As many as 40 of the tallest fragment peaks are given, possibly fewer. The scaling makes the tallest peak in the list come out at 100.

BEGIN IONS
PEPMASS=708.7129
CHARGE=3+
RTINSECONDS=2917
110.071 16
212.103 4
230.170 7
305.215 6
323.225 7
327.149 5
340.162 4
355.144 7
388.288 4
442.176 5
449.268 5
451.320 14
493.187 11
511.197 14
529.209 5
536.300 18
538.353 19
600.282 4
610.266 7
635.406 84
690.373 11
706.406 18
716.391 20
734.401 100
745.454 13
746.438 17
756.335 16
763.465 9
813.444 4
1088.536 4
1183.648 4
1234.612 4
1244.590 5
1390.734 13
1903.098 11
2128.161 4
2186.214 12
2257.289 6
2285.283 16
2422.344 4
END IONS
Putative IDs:
  (+304.21)-GSSPTPPC(+57.02)SSVQPSK(+304.21) 0.99
PTMs: a TMTpro tag on the N-terminus, carbamidomethylation on C8 and a TMTpro tag on K15
Formula: C78[13C]14H152N20[15N]4O30S
Calculated mass: 2123.1178 Da
Precursor error: -0.4 ppm
Share of listed intensity explained: 68%
Bond coverage: 8 of 14
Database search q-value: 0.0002
Order not shown by the fragments: G1-S2, P4-T5, P6-C8, S9-V11
Explained peaks: {"whole tag": 305.22, "int(PPC(+57.02))": 355.14, "int(PPC(+57.02)S)": 442.18, "b2": 449.27, "y1": 451.32, "int(PPC(+57.02)SS)": 529.21, "b3": 536.30, "y2": 538.35, "y3": 635.41, "a5": 706.41, "b5-H2O": 716.39, "b5": 734.40, "y4-H2O": 745.45, "y4-NH3": 746.44, "y4": 763.47, "b6-H2O": 813.44, "b8": 1088.54, "b10-H2O": 1244.59, "y10": 1390.73}

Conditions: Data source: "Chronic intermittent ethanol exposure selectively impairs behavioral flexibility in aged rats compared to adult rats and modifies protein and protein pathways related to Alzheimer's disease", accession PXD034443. Species sampled: Rattus norvegicus. Conditions of this sample: material: hippocampus; time: young adult (8 weeks old at start); tmt mix: ethanol gavage and water gavage rats; fraction: 3. Cleaved with trypsin. Data acquired on Q Exactive HF.